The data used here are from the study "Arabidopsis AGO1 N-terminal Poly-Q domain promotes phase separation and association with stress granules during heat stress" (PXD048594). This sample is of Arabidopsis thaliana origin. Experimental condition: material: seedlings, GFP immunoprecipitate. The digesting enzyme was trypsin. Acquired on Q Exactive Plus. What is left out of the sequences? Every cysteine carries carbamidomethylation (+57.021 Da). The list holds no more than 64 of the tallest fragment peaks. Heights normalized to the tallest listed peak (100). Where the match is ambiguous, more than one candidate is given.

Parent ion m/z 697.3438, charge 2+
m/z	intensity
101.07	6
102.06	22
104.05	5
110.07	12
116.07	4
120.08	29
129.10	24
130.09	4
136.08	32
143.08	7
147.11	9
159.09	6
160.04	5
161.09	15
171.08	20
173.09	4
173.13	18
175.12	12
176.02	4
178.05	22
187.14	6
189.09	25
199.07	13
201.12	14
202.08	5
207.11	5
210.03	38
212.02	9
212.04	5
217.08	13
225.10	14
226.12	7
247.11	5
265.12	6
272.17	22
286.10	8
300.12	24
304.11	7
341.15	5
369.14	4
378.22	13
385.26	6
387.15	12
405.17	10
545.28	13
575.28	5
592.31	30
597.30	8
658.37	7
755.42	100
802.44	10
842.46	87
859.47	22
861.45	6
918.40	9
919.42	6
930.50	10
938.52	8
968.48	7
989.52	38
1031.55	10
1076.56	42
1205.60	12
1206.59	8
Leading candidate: TSESFSPICLPR
Confidence: confident
Elemental formula: C60H96N16O20S
Monoisotopic mass: 1392.6708 Da
Precursor error: +1.6 ppm
Bond coverage: 10 of 11
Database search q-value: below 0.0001
Neutral mass: 1392.673 Da
Order not fixed by the main ion series: T1-S2
Fragment ions: 175.12 = y1+, 272.17 = y2+, 385.26 = y3+, 545.28 = y4+, 658.37 = y5+, 755.42 = y6+, 378.22 = y6++, 842.46 = y7+, 989.52 = y8+, 1076.56 = y9+, 1205.60 = y10+, 189.09 = b2+, 171.08 = b2-H2O+, 300.12 = b3-H2O+, 387.15 = b4-H2O+, 161.09 = a2+, 199.07 = internal SE-H2O, 217.08 = internal SE, 286.10 = internal SES-H2O, 304.11 = internal SES, 102.06 = E immonium, 120.08 = F immonium